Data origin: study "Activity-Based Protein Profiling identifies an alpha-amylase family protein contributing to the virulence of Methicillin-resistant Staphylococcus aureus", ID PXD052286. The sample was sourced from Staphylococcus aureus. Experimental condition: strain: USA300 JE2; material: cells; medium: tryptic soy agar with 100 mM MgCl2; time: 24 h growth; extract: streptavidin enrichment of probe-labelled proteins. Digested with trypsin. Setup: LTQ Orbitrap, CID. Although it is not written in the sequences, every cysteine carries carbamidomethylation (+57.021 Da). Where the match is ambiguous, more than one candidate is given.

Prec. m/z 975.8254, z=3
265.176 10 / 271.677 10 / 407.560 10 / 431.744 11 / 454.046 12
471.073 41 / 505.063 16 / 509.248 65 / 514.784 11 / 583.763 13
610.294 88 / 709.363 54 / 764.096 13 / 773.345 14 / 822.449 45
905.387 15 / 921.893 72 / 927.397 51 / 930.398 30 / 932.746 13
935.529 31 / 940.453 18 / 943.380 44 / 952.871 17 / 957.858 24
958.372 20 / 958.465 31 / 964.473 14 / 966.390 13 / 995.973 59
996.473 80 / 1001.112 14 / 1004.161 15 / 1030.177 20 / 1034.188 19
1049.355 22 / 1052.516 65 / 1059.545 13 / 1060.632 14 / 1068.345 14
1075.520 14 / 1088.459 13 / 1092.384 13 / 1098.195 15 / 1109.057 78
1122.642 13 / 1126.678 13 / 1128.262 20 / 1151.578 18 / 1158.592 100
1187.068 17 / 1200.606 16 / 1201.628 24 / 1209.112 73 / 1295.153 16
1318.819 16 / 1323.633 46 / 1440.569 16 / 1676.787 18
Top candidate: AMGITQQDIGSDSSTAISNLLLVTGNYR (fairly high, 90%)
Modifications: none | Elemental formula: C123H205N35O45S | Monoisotopic mass: 2924.4550 Da | Intensity explained: 21% | Bond coverage: 7 of 27 | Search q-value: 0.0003 | Source protein: Putative formate dehydrogenase SAV2309 (SAV2309, Q931G2) | Species: Staphylococcus aureus | Peptide ends: one end was not made by the enzyme | Residues the ladder does not order: A1-I9, G10-I17, S18-L20, G25-R28
Matched peaks:
265.176 10 (none) / 271.677 10 (none) / 407.560 10 (none) / 431.744 11 (none) / 454.046 12 (none)
471.073 41 (none) / 505.063 16 (none) / 509.248 65 (y4) / 514.784 11 (none) / 583.763 13 (none)
610.294 88 (y5) / 709.363 54 (y6) / 764.096 13 (none) / 773.345 14 (none) / 822.449 45 (y7)
905.387 15 (none) / 921.893 72 (none) / 927.397 51 (none) / 930.398 30 (none) / 932.746 13 (none)
935.529 31 (y8) / 940.453 18 (b9-H2O) / 943.380 44 (none) / 952.871 17 (none) / 957.858 24 (none)
958.372 20 (none) / 958.465 31 (b9) / 964.473 14 (none) / 966.390 13 (none) / 995.973 59 (none)
996.473 80 (none) / 1001.112 14 (none) / 1004.161 15 (none) / 1030.177 20 (none) / 1034.188 19 (none)
1049.355 22 (none) / 1052.516 65 (none) / 1059.545 13 (none) / 1060.632 14 (none) / 1068.345 14 (none)
1075.520 14 (none) / 1088.459 13 (none) / 1092.384 13 (none) / 1098.195 15 (none) / 1109.057 78 (none)
1122.642 13 (none) / 1126.678 13 (none) / 1128.262 20 (none) / 1151.578 18 (none) / 1158.592 100 (none)
1187.068 17 (none) / 1200.606 16 (none) / 1201.628 24 (none) / 1209.112 73 (none) / 1295.153 16 (none)
1318.819 16 (none) / 1323.633 46 (none) / 1440.569 16 (none) / 1676.787 18 (b17)